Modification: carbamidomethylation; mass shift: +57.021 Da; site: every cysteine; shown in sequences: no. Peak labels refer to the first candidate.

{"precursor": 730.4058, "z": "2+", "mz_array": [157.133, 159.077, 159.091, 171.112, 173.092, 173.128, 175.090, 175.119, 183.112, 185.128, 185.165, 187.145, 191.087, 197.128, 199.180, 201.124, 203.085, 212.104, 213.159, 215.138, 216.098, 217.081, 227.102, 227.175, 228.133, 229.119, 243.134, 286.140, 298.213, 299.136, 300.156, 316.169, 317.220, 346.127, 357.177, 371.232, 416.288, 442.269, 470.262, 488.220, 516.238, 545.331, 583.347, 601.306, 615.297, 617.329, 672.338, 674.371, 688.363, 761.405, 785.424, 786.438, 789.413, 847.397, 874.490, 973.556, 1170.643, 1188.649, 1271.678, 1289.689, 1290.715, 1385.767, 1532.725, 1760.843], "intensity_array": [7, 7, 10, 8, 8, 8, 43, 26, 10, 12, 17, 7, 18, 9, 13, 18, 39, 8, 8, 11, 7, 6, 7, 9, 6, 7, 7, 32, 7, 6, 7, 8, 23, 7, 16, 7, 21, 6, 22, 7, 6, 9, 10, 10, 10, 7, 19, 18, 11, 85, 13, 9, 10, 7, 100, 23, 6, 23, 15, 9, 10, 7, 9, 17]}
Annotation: [(171.112, "b(2)"), (175.119, "y(1)"), (286.140, "b(3)"), (674.371, "y(6)"), (786.438, "b(7)"), (1271.678, "y(11)-H2O"), (1289.689, "y(11)"), (1385.767, "y(12)-NH3")]
Proposed peptide: GLDLIHHALTDVR [0.90]
PTMs: none | Formula: C64H106N20O19 | Calculated mass: 1458.7943 Da | Source protein: Nitrate reductase-like protein NarX (narX5, A0ABY3ZBT0) | Organism: Streptomyces rimosus | Precursor neutral mass: 1458.797 Da | Order not fixed by the main ion series: G1-L2, L4-H7, A8-V12

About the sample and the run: The specimen is from Streptomyces rimosus subsp. rimosus. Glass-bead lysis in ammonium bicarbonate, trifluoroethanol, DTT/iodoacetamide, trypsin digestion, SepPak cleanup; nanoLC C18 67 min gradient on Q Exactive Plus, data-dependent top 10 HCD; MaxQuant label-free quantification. Experimental condition: material: cells. Protein cleavage by trypsin. Processing: isotope clusters collapsed and converted to charge 1; other peaks left as measured.